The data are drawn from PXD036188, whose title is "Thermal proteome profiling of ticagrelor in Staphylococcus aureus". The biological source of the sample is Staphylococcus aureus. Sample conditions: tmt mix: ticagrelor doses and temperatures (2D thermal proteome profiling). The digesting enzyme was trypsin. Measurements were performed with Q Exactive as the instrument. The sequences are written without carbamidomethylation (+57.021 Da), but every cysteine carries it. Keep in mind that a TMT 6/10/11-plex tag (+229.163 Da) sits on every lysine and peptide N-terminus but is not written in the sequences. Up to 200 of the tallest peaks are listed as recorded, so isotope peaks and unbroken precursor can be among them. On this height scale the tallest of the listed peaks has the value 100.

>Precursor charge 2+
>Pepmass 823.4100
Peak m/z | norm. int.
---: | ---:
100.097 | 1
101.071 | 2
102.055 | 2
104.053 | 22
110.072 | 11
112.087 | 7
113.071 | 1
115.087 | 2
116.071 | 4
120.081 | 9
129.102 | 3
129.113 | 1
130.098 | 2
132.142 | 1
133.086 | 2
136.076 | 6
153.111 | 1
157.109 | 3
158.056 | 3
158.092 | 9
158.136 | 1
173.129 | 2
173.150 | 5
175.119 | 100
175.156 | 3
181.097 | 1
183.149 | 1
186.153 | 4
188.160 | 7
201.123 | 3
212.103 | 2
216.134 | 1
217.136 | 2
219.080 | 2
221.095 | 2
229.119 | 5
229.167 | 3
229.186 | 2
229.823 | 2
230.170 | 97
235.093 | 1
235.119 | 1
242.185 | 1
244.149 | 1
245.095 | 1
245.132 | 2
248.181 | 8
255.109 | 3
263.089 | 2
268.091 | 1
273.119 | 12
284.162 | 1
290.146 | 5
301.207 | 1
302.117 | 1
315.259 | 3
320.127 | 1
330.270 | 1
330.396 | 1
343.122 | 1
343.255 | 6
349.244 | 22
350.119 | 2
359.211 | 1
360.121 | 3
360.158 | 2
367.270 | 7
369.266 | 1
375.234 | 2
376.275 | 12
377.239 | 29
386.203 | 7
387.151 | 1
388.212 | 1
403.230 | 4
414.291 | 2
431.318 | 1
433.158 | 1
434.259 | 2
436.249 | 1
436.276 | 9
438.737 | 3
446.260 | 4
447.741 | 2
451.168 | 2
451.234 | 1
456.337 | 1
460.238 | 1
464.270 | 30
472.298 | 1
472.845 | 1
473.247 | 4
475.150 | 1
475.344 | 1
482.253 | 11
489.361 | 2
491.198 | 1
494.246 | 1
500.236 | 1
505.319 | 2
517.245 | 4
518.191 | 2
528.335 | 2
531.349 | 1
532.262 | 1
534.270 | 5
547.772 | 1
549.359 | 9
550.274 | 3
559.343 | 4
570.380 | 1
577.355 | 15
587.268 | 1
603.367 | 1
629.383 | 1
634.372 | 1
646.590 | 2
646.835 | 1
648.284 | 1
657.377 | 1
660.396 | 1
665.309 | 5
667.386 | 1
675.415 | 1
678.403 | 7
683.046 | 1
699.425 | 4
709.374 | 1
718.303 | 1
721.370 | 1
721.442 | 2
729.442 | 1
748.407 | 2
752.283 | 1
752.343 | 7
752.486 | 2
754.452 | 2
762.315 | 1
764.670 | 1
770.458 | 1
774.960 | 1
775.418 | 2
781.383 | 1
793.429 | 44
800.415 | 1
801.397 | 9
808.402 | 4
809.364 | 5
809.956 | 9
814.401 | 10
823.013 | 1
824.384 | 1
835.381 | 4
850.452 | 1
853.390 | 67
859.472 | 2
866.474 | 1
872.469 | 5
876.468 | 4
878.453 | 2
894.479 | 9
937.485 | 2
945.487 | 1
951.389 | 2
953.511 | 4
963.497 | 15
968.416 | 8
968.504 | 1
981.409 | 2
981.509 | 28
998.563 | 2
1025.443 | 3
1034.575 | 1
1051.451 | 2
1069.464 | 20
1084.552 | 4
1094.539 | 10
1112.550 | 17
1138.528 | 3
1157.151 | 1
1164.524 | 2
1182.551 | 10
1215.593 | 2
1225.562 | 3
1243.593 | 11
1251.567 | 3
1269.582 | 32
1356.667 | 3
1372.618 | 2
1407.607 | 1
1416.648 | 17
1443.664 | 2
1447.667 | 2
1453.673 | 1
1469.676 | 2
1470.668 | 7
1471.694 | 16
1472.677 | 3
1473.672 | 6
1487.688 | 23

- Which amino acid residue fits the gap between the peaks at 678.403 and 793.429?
  The gap comes to 115.026. The residue that fits is aspartate (D), residue mass 115.027.

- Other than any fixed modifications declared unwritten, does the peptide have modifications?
  None.

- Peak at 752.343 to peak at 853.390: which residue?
  gap=101.047; residue=threonine (T); residue mass=101.048

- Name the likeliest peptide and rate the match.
  FSITDTSMMLDR (confident, 99%)

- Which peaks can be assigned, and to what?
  {"175.119": "y1", "230.170": "intact tag", "853.390": "y7", "793.429": "b5", "1269.582": "y11", "464.270": "b2", "377.239": "b1", "981.509": "b7", "104.053": "M immonium", "349.244": "a1", "1069.464": "y9", "1112.550": "b8", "1471.694": "b11", "963.497": "b7-H2O", "577.355": "b3", "273.119": "y2-NH3", "1243.593": "b9", "1182.551": "y10", "1094.539": "b8-H2O", "814.401": "parent-H2O++", "158.092": "y1-NH3", "894.479": "b6", "120.081": "F immonium", "549.359": "a3", "436.276": "a2", "968.416": "y8", "386.203": "y3-NH3", "112.087": "R-NH3 immonium", "752.343": "y6", "678.403": "b4", "665.309": "y5", "534.270": "y4", "290.146": "y2", "229.119": "internal LD", "403.230": "y3", "876.468": "b6-H2O", "835.381": "y7-H2O", "1084.552": "a8", "446.260": "b2-H2O", "559.343": "b3-H2O", "953.511": "a7", "517.245": "y4-NH3", "1251.567": "y11-H2O", "1356.667": "b10", "201.123": "internal SI", "157.109": "y1-H2O", "775.418": "b5-H2O", "217.136": "internal ML-CO", "245.132": "internal ML", "173.129": "internal SI-CO", "451.168": "internal TSMM", "1215.593": "a9", "1051.451": "y9-H2O", "263.089": "internal MM", "360.158": "internal MLD", "951.389": "y8-NH3", "350.119": "internal SMM", "219.080": "internal SM", "235.093": "internal MM-CO", "320.127": "internal TSM", "302.117": "internal TSM-H2O", "660.396": "b4-H2O", "491.198": "internal MMLD", "129.113": "R immonium", "648.284": "y5-NH3"}

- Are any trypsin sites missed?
  There are none.

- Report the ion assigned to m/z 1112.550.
  m/z 1112.550 corresponds to b8, i.e. the first 8 residues (FSITDTSM), charge 1+.

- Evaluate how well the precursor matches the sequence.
  A theoretical m/z of 823.4100 puts the error at 0.0 ppm.

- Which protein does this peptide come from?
  DNA-directed RNA polymerase subunit beta' (rpoC, P0C1T4), residues 635 to 646; it is shared, with other genes numbering 1.